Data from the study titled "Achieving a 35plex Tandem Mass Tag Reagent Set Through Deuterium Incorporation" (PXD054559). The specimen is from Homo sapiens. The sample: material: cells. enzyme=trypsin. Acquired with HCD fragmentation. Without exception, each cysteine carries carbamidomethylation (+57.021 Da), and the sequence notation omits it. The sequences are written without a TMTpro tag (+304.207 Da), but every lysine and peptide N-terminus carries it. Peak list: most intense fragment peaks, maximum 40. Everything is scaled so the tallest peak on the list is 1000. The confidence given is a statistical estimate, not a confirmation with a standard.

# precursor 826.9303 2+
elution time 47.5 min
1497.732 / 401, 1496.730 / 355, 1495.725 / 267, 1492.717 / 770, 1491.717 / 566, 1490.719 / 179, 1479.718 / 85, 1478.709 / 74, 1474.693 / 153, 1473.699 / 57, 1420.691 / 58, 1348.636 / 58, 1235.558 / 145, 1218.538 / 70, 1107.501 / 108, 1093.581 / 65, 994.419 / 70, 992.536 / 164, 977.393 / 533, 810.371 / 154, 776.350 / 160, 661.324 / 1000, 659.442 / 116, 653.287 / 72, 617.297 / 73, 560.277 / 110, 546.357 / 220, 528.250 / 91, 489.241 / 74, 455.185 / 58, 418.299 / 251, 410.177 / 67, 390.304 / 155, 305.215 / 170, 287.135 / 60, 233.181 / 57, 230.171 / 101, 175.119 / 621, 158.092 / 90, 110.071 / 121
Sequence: LQIW[Dioxidation]DTAGQER, 55%; else LQLW[Dioxidation]DTAGQER, 25%; else none of these, 20%
Leucine and isoleucine cannot be told apart here.
Neutral mass: 1651.846 Da
Annotation, assuming the first: 158.092 = y1-NH3 | 175.119 = y1 | 287.135 = y2-NH3 | 305.215 = tag ion | 390.304 = a1 | 418.299 = b1 | 489.241 = y4 | 546.357 = b2 | 560.277 = y5 | 659.442 = b3 | 661.324 = y6 | 776.350 = y7 | 977.393 = y8-NH3 | 992.536 = b5 | 994.419 = y8 | 1093.581 = b6 | 1107.501 = y9 | 1218.538 = y10-NH3 | 1235.558 = y10